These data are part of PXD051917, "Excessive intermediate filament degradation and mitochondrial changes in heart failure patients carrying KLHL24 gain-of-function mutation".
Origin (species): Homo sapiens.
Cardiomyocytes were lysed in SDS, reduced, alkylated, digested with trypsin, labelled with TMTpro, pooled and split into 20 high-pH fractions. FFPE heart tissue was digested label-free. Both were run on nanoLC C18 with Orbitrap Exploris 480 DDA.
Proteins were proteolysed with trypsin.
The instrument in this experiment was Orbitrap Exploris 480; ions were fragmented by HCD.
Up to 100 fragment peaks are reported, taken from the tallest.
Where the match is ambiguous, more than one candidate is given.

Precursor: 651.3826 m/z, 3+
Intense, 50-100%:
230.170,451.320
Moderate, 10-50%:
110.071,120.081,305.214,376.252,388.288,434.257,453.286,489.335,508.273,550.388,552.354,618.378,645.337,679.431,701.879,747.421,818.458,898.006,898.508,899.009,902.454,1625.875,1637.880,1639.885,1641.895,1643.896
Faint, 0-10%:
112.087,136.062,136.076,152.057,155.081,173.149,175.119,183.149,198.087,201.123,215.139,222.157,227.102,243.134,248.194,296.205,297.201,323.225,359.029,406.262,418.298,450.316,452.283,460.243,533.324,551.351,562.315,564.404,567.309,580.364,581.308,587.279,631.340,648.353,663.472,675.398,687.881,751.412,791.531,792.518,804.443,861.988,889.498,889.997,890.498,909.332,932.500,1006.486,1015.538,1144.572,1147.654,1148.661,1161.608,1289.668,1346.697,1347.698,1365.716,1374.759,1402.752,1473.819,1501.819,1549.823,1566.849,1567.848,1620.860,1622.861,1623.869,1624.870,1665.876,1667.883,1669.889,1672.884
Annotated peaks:
- 451.320: y1 +K[TMTpro]
- 550.388: y2 +V
- 663.472: y3 +I
- 791.531: y4 +Q
- 434.257: b1 +[TMTpro]-E
- 533.324: b2 +V
- 648.353: b3 +D
- 460.243: b5^2 +RD
- 1161.608: b7 +IE
- 581.308: b7^2
- 1289.668: b8 +Q
- 645.337: b8^2
- 1402.752: b9 +I
- 701.879: b9^2
- 1501.819: b10 +V
- 751.412: b10^2
- 902.454: b5-17
- 1015.538: b6-17
- 508.273: b6-17^2
- 1144.572: b7-17
- 406.262: a1
- 1374.759: a9
- 1473.819: a10
- 112.087: immonium R-17
- 305.214: whole tag
ID: [TMTpro]-EVDRDIEQIVK[TMTpro]
Assignment confidence: almost certain
Not ruled out: nothing close
Modifications: a TMTpro tag on the N-terminus and a TMTpro tag on K11
Elemental formula: C73[13C]14H148N18[15N]4O27
Error: +1.2 ppm
Matched intensity: 32%
Bonds covered: 8 of 10
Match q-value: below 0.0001
From protein: LysM and putative peptidoglycan-binding domain-containing protein 3 (LYSMD3, Q7Z3D4)
Protein positions: 163-173
Taxon: Homo sapiens
Order not shown by the fragments: R4-D5, I6-E7
Probably mixed in: [TMTpro]-ALEEANTELEVK[TMTpro] [z=3] - b2 489.335, b3 618.378, y3 679.431, b4 747.421, y4 792.518, b5 818.458, b6 932.500